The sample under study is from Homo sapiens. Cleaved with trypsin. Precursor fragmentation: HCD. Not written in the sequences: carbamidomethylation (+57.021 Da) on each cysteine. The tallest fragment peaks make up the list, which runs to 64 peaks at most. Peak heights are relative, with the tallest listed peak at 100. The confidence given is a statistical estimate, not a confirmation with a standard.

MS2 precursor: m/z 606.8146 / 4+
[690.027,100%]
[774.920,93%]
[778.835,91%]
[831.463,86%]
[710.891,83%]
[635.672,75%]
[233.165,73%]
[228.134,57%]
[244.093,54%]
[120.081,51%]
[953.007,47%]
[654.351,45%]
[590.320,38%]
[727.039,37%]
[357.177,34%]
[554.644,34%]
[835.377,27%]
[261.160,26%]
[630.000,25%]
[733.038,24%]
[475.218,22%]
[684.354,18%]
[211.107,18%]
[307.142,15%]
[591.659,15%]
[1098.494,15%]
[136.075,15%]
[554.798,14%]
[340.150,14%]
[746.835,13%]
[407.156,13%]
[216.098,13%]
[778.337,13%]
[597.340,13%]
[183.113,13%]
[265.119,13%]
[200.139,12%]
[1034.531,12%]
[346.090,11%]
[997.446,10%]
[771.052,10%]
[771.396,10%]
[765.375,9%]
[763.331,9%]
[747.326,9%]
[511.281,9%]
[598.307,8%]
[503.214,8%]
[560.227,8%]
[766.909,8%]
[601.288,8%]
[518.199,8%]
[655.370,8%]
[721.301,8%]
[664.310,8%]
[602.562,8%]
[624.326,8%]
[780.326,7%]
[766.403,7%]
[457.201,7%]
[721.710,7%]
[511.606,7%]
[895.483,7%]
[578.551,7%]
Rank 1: LNEYN[+0.9840]QLQLQAAHAQEQIRR
Confidence in the match: medium, 70%
Not ruled out: LNEYNQ[+0.9840]LQLQAAHAQEQIRR - very low, 25%
Taxon: Homo sapiens
Precursor neutral mass: 2423.229 Da
Annotated peaks for the leading candidate: {"136.075": "immonium Y", "200.139": "a2", "211.107": "b2-NH3", "216.098": "internal-NE-CO", "228.134": "b2", "244.093": "internal-NE", "340.150": "b3-NH3", "357.177": "b3", "407.156": "internal-NEY", "457.201": "internal-AQEQ", "503.214": "b4-NH3", "554.644": "y14+++", "554.798": "y9++", "590.320": "y10++", "602.562": "precursor-NH3++++", "635.672": "y16+++", "654.351": "y11++", "690.027": "y17+++", "710.891": "y12++", "733.038": "y18+++", "763.331": "b6", "766.403": "y13-NH3++", "766.909": "y13-NH3++ M+1", "771.052": "y19+++", "774.920": "y13++", "831.463": "y14++", "895.483": "y15++", "953.007": "y16++", "1034.531": "y17++"}